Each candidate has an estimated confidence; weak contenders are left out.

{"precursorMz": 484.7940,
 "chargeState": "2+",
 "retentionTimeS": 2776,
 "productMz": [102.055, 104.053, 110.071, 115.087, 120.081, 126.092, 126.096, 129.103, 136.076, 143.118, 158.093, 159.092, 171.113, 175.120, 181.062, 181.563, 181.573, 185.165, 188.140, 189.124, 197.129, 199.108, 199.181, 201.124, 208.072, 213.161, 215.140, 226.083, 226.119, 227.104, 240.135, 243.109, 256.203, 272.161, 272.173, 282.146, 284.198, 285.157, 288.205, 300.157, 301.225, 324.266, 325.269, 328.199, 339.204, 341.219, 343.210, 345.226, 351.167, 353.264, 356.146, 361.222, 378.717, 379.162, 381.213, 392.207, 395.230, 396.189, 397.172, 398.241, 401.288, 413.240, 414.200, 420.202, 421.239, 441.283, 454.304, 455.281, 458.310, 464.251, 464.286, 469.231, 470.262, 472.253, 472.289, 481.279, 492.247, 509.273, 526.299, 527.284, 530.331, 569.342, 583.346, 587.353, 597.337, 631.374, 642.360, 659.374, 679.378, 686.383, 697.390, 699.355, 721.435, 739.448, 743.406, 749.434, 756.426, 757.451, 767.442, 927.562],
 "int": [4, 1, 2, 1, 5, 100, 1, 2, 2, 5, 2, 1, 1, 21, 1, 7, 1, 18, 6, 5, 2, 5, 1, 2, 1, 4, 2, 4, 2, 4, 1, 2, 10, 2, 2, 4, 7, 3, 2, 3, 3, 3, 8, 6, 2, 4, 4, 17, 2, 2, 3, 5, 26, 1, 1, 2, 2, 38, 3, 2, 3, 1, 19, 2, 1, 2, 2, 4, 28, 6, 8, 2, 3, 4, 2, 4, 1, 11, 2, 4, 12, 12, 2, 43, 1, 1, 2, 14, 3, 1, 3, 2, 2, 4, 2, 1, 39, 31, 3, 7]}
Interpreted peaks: 175.12: y1 +R; 288.21: y2 +I; 401.29: y3 +I; 530.33: y4 +E; 659.37: y5 +E; 756.43: y6 +P; 378.72: y6++; 213.16: b2 +VI; 158.09: y1-NH3; 185.17: a2; 356.15: int PEE; 469.23: int IPEE; 102.06: imm E
Leading candidate: VIPEEIIR
ID confidence: 0.99
Next best: none in contention
Mods: none; Molecular formula: C44H77N11O13; Protein: Nitrogen regulatory protein GLN3 (GLN3, P18494); Protein positions: 404-411; Taxon: Saccharomyces cerevisiae; Observed mass: 967.573 Da; Residues whose order the peaks leave open: V1-I2

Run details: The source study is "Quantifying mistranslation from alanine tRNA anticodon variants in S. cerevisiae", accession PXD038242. This sample is of Saccharomyces cerevisiae origin. Recorded for this sample: material: cells; medium: medium lacking leucine and uracil. Protease for the digest: trypsin. The spectra come from Orbitrap Eclipse, and fragmentation was by HCD.